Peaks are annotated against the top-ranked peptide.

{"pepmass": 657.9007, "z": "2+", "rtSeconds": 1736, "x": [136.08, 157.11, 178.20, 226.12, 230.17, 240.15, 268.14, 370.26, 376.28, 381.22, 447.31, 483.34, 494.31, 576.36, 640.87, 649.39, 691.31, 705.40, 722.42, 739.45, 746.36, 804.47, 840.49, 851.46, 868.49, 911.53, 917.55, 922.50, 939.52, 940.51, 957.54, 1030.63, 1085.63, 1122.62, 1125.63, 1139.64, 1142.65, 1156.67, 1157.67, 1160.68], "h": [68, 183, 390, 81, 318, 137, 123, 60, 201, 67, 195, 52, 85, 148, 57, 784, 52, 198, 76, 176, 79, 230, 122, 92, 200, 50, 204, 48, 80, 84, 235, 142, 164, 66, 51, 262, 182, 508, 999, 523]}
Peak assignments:
m/z 376.28: y(1) +K[+229.1629]
m/z 447.31: y(2) +A
m/z 576.36: y(3) +E
m/z 705.40: y(4) +E
m/z 804.47: y(5) +V
m/z 917.55: y(6) +I
m/z 1030.63: y(7) +I
m/z 739.45: b(6)
m/z 868.49: b(7) +E
m/z 939.52: b(8) +A
m/z 268.14: b(2)-17
m/z 381.22: b(3)-17
m/z 494.31: b(4)-17
m/z 722.42: b(6)-17
m/z 851.46: b(7)-17
m/z 922.50: b(8)-17
m/z 370.26: a(3)
m/z 840.49: a(7)
m/z 911.53: a(8)
m/z 649.39: prec-17^2+
m/z 230.17: cleaved tag
Potential peptides:
1) RQIIVEEAK[+229.1629] [99%]
Molecular formula: C55[13C]4H104N15[15N]O17
Calculated monoisotopic mass: 1313.7870 Da
Precursor error: -0.1 ppm
Explained intensity: 46%
Protein: Cofilin-2 (Cfl2, P45591)
Protein positions: 45-53
Protein's organism: Mus musculus

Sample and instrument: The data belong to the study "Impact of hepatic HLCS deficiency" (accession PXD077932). The biological material was derived from Mus musculus. Experimental condition: run type: fraction series; material: liver; genotype: Hlcs floxed; time: 24 h fasted; tmt mix: eGFP-injected control and iCre-injected Hlcs liver knockout; fraction: 7. The proteins had been digested by trypsin. Tandem mass spectra were obtained on Orbitrap Fusion Lumos by means of HCD fragmentation.